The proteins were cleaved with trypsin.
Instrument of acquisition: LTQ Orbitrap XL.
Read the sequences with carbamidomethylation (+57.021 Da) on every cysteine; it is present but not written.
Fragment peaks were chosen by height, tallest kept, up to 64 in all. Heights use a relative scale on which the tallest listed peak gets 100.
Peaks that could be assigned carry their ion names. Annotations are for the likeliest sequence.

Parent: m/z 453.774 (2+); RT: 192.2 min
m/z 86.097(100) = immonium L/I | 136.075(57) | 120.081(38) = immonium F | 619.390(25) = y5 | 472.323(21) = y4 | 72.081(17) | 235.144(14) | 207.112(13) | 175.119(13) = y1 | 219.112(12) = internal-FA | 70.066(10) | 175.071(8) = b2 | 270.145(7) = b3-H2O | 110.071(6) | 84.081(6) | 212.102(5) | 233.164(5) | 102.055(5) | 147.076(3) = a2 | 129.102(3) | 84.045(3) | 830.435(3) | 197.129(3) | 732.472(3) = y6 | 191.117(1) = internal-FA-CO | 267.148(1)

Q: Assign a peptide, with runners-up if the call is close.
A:
#1 SSLFALLR - 0.98

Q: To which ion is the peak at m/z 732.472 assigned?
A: m/z 732.472, ion y6, the last 6 residues (LFALLR), charge 1+.